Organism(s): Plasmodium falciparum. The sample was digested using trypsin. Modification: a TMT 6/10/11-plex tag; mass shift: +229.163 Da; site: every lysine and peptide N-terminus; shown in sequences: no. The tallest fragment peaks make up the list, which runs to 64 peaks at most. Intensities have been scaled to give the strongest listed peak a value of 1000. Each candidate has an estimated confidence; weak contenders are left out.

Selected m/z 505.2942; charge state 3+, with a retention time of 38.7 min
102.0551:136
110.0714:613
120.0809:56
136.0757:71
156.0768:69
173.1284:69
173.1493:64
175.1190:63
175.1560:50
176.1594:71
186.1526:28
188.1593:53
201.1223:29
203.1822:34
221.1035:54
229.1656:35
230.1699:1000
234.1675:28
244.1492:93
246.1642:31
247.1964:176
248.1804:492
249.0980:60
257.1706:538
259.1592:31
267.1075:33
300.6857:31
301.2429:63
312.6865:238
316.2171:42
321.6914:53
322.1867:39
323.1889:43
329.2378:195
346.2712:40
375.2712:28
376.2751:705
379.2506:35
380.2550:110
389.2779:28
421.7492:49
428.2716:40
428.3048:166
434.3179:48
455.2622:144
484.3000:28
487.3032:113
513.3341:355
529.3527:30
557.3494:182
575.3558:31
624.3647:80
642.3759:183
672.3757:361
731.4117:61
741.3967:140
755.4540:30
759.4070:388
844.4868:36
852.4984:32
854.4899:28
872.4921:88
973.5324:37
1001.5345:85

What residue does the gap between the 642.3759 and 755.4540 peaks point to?
Spacing 113.0781 -> leucine or isoleucine (L/I), residue mass 113.0841.

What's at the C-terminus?
That is lysine (K).

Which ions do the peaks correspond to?
376.2751 is y1+ | 513.3341 is y2+ | 257.1706 is y2++ | 642.3759 is y3+ | 321.6914 is y3++ | 755.4540 is y4+ | 421.7492 is y5++ | 329.2378 is b1+ | 428.3048 is b2+ | 557.3494 is b3+ | 672.3757 is b4+ | 759.4070 is b5+ | 872.4921 is b6+ | 1001.5345 is b7+ | 624.3647 is y3-H2O+ | 312.6865 is y3-H2O++ | 741.3967 is b5-H2O+ | 301.2429 is a1+ | 529.3527 is a3+ | 731.4117 is a5+ | 973.5324 is a7+ | 173.1284 is internal SI-CO | 201.1223 is internal SI | 249.0980 is internal EH-H2O | 267.1075 is internal EH | 102.0551 is E immonium | 110.0714 is H immonium | 230.1699 is tag ion

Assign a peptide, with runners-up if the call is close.
#1 VVEN[+0.9840]SIEHK (almost certain)